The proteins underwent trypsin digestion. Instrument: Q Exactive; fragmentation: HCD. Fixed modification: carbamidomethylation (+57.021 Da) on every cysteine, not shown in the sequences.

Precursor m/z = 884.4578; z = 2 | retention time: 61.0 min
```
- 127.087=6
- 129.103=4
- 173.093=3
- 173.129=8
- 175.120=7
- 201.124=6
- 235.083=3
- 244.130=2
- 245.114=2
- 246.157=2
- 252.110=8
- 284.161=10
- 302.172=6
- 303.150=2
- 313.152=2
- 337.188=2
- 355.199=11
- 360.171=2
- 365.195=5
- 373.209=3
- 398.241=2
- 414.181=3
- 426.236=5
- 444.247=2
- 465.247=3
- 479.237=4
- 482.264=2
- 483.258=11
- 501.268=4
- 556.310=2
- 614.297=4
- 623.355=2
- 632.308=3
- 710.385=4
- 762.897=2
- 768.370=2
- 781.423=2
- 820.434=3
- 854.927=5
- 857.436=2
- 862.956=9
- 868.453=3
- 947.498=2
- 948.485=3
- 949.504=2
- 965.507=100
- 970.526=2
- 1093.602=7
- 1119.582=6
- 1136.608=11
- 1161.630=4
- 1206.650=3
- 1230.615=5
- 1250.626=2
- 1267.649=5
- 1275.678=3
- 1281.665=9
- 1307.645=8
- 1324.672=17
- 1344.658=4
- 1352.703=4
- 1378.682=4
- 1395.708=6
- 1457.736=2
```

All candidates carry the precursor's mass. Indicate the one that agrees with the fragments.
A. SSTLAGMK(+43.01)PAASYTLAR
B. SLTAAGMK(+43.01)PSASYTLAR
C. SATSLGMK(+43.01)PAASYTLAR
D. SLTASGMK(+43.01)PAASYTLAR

SLTAAGMK(+43.01)PSASYTLAR, choice B.

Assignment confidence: highly likely, 90%
Interpreted peaks:
y9: 965.507
y12: 1324.672
y10: 1136.608
y9++: 483.258
b4-H2O: 355.199
b3-H2O: 284.161
y12-NH3: 1307.645
a2: 173.129
y1: 175.120
y13: 1395.708
b2: 201.124
y10-NH3: 1119.582
b3: 302.172
b5-H2O: 426.236
y11: 1267.649
b6: 501.268
y6: 710.385
y13-NH3: 1378.682
b7-H2O: 614.297
internal TA: 173.093
b4: 373.209
b7: 632.308
y8: 868.453
y9-NH3: 948.485
y7: 781.423
b5: 444.247
y9-H2O: 947.498
internal MK(+43.01): 303.150
internal TAA: 244.130
y11-NH3: 1250.626
internal GMK(+43.01): 360.171
y2: 246.157
y5: 623.355